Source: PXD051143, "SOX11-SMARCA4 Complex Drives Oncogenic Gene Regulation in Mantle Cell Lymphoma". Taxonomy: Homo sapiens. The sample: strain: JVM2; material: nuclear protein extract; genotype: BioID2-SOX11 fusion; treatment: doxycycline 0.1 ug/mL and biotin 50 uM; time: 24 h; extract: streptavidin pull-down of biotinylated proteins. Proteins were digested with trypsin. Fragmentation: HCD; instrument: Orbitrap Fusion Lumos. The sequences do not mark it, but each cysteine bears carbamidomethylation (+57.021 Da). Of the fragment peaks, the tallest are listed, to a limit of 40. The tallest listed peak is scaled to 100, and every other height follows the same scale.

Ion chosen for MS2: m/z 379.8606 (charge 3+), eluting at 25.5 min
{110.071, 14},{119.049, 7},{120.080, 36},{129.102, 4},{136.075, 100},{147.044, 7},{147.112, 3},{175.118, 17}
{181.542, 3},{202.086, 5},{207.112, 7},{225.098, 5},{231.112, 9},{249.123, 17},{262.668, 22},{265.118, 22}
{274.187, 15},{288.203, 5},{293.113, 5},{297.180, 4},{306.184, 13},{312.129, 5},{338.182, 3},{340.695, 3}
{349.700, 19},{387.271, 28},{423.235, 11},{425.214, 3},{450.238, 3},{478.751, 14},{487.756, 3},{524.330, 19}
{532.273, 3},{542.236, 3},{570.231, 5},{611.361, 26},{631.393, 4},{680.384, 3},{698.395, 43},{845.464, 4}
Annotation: y1 = 175.118, y2 = 274.187, y3 = 387.271, y4 = 524.330, y4++ = 262.668, y5 = 611.361, y5++ = 306.184, y6 = 698.395, y6++ = 349.700, y7 = 845.464, y7++ = 423.235, y8++ = 487.756, b2 = 293.113, y5-H2O++ = 297.180, y6-H2O = 680.384, y6-H2O++ = 340.695, y8-H2O++ = 478.751, a2 = 265.118, internal SH = 225.098, internal SSH = 312.129, internal SHI = 338.182, internal SSHI = 425.214, imm. H = 110.071, imm. F = 120.080, imm. Y = 136.075
Top hit: YEFSSHIVR
Conf.: 0.99
Chemical formula: C52H76N14O15; Precursor error: -1.3 ppm; Bond coverage: 8 of 8; Stretches of unproven order: none